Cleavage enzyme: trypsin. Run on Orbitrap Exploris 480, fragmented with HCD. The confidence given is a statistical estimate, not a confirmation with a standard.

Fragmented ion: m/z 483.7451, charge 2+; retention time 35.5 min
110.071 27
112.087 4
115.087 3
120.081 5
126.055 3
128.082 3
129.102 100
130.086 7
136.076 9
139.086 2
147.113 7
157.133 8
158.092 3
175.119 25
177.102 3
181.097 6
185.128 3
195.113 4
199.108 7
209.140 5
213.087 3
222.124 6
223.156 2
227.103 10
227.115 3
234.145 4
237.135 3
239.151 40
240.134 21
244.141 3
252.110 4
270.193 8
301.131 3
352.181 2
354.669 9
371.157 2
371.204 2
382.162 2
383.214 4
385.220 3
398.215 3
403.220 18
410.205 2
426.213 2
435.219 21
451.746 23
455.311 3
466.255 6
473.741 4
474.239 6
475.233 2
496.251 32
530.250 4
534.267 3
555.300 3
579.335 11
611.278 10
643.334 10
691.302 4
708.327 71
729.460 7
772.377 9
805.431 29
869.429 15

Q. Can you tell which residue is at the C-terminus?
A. Arginine [R].

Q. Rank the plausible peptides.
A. PPELM(+15.99)AHR
Reliability: very high, 99%
Alternative assignments: nothing close

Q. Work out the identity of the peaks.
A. {"110.071": "Imm-H", "112.087": "Imm-R-NH3", "158.092": "y1-NH3+", "175.119": "y1+", "177.102": "b2-H2O+", "195.113": "b2+", "383.214": "y3+", "403.220": "y7-CH4SO++", "426.213": "y7-H2O++", "435.219": "y7++", "451.746": "prec-CH4SO++", "466.255": "y4-CH4SO+", "475.233": "prec-NH3++", "530.250": "y4+", "579.335": "y5-CH4SO+", "643.334": "y5+", "772.377": "y6+", "805.431": "y7-CH4SO+", "869.429": "y7+"}

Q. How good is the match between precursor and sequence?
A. Calculation gives m/z 483.7449, hence an error of +0.4 ppm.

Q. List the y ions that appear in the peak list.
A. y1, y3, y4, y5, y6 and y7.

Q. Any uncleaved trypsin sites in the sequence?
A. Zero missed sites.